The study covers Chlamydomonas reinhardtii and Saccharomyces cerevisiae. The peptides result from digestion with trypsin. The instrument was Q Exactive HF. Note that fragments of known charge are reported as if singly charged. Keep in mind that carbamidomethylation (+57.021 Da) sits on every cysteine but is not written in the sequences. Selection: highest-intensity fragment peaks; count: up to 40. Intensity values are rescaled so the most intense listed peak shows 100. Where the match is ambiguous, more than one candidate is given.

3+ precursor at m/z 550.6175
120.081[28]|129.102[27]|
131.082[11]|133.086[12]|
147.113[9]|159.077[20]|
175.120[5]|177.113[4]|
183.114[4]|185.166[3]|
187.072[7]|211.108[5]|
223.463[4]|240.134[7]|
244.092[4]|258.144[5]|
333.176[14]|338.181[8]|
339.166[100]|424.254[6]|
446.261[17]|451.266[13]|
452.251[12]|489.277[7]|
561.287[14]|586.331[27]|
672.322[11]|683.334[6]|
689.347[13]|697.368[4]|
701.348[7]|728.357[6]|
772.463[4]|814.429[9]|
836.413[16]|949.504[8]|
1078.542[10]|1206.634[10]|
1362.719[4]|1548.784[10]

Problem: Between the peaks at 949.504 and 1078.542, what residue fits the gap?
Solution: The difference is 129.038, which corresponds to glutamate (E), residue mass 129.043.

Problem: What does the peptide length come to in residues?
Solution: 15 residues long.

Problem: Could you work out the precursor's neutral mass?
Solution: (m/z − 1.00728) × 3 = 1648.831 Da.

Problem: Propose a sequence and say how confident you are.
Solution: TGEGVKEIFQDIGEK
Estimated confidence: 0.99
Competing matches: none in contention

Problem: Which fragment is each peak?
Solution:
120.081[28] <Imm-F>|129.102[27] <y1-H2O+>|
131.082[11] <a2+>|133.086[12] <unassigned>|
147.113[9] <y1+>|159.077[20] <b2+>|
175.120[5] <unassigned>|177.113[4] <unassigned>|
183.114[4] <unassigned>|185.166[3] <unassigned>|
187.072[7] <internal GE>|211.108[5] <unassigned>|
223.463[4] <unassigned>|240.134[7] <unassigned>|
244.092[4] <internal QD>|258.144[5] <y2-H2O+>|
333.176[14] <y3+>|338.181[8] <unassigned>|
339.166[100] <unassigned>|424.254[6] <unassigned>|
446.261[17] <y4+>|451.266[13] <unassigned>|
452.251[12] <unassigned>|489.277[7] <unassigned>|
561.287[14] <y5+>|586.331[27] <unassigned>|
672.322[11] <y6-NH3+>|683.334[6] <b7-H2O+>|
689.347[13] <y6+>|697.368[4] <unassigned>|
701.348[7] <b7+>|728.357[6] <unassigned>|
772.463[4] <unassigned>|814.429[9] <b8+>|
836.413[16] <y7+>|949.504[8] <y8+>|
1078.542[10] <y9+>|1206.634[10] <y10+>|
1362.719[4] <y12+>|1548.784[10] <y14+>

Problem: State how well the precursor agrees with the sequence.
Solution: Referenced to the computed m/z of 550.6175, the error is -0.1 ppm.

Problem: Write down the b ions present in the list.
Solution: b2, b7 and b8.